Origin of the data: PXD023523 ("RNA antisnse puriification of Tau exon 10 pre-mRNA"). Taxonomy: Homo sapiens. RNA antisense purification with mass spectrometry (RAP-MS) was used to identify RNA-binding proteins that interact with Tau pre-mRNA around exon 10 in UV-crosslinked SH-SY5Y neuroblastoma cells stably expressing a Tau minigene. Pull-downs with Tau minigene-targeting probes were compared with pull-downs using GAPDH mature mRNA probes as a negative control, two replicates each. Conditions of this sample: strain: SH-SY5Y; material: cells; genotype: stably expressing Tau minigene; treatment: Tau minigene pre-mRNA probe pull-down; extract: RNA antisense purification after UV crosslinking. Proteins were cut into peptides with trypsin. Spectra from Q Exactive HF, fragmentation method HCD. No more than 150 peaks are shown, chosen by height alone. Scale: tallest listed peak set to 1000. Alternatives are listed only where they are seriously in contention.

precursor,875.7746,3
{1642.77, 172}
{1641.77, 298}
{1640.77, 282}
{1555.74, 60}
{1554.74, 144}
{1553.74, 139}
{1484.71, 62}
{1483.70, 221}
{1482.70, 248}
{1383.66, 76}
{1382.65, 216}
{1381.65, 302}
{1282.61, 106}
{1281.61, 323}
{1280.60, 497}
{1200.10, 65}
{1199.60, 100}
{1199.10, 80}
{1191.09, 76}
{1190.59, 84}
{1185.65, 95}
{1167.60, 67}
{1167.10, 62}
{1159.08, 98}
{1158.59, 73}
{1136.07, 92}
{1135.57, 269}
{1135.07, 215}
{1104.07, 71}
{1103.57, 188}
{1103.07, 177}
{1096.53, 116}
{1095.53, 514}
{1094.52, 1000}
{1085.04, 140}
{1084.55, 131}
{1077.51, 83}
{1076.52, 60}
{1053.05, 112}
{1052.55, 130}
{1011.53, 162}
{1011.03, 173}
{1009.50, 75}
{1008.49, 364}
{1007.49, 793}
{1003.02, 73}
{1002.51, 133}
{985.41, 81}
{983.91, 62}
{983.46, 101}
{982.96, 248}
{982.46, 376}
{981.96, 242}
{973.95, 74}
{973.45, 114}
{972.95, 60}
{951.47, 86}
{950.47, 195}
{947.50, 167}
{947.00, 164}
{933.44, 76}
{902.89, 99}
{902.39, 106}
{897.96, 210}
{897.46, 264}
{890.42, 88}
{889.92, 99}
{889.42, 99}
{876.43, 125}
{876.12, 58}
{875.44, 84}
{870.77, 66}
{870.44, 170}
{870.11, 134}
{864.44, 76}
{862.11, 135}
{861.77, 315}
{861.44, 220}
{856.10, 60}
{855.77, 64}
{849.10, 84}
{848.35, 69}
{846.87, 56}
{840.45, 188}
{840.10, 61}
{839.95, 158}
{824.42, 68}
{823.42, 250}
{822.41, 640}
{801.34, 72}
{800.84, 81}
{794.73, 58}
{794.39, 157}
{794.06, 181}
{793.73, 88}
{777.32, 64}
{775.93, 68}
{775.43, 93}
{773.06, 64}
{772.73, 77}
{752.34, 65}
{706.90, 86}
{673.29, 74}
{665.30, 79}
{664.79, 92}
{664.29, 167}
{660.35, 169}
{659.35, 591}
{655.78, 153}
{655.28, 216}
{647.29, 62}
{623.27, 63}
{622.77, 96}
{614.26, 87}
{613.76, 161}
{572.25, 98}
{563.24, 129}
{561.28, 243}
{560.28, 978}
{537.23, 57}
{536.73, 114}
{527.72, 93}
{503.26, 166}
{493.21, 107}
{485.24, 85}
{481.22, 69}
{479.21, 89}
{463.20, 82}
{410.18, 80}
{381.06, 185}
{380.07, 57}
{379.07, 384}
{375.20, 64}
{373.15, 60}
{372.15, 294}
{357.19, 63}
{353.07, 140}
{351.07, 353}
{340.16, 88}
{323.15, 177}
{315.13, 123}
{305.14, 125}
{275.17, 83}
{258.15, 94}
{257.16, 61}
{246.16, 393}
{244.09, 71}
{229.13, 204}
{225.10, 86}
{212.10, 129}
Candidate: GK(carb)QTM(ox)QVDEHARPQTTLEQLQK
Conf.: fairly high, 85%
Competing matches: anything else - very low, 15%
Precursor error: +1.6 ppm
Explained intensity: 22%
Bond coverage: 11 of 21
Taxon: Homo sapiens
Observed mass: 2624.302 Da
Stretches of unproven order: G1-K2, A11-R12, P13-L20, Q21-K22
Ions assigned: 212.10 = b2-NH3; 229.13 = b2; 257.16 = y2-H2O; 258.15 = y2-NH3; 275.17 = y2; 340.16 = b3-NH3; 357.19 = b3; 706.90 = y12 2+; 775.43 = y13 2+; 775.93 = y13 2+ iso1; 839.95 = y14 2+; 840.45 = y14 2+ iso1; 870.11 = precursor-NH3 3+; 870.44 = precursor-NH3 3+ iso1; 870.77 = precursor-NH3 3+ iso2; 897.46 = y15 2+; 897.96 = y15 2+ iso1; 947.00 = y16 2+; 947.50 = y16 2+ iso1; 1002.51 = y17-NH3 2+; 1003.02 = y17-NH3 2+ iso1; 1011.03 = y17 2+; 1011.53 = y17 2+ iso1; 1052.55 = y18-CH4SO 2+; 1053.05 = y18-CH4SO 2+ iso1; 1084.55 = y18 2+; 1085.04 = y18 2+ iso1; 1103.07 = y19-CH4SO 2+; 1103.57 = y19-CH4SO 2+ iso1; 1104.07 = y19-CH4SO 2+ iso2; 1135.07 = y19 2+; 1135.57 = y19 2+ iso1; 1136.07 = y19 2+ iso2; 1167.10 = y20-CH4SO 2+; 1167.60 = y20-CH4SO 2+ iso1; 1185.65 = y10; 1190.59 = y20-NH3 2+; 1191.09 = y20-NH3 2+ iso1; 1199.10 = y20 2+; 1199.60 = y20 2+ iso1; 1200.10 = y20 2+ iso2